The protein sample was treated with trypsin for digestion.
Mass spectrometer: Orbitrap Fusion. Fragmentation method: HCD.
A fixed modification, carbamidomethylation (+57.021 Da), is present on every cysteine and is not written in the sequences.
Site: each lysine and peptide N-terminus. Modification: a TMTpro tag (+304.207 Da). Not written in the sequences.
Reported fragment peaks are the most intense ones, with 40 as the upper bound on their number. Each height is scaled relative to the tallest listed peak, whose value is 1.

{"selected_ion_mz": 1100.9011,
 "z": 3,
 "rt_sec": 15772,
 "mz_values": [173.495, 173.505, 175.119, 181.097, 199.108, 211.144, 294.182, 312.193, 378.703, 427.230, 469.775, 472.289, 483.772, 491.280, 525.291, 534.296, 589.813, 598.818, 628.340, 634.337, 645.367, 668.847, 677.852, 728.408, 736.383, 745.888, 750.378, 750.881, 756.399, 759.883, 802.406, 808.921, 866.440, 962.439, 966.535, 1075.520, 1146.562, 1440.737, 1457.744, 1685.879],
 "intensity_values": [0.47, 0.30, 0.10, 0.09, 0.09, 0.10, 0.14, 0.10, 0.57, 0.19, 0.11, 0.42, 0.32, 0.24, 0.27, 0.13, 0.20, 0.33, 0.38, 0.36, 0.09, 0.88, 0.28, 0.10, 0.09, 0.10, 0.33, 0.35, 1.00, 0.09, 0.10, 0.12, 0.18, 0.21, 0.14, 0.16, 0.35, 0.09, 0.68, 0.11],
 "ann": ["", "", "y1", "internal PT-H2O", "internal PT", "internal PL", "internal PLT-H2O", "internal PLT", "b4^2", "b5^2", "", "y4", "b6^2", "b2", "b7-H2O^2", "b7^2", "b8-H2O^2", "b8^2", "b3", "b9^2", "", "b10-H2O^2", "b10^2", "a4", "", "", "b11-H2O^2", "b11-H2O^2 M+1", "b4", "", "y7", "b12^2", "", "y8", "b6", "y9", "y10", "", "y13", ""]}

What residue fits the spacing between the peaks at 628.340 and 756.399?
The separation is 128.059, consistent with glutamine (Q) at residue mass 128.059.

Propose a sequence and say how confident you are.
1) ADHQPLTEASYVNLPTIALCNTDSPLR (99%)

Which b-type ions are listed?
b2, b3, b4, b5, b6, b7, b8, b9, b10 and b12.

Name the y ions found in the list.
y1, y4, y7, y8, y9, y10 and y13.

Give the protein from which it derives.
Small ribosomal subunit protein uS2 (Rpsa, P14206), residues 129 to 155.

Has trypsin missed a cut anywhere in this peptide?
The peptide contains none.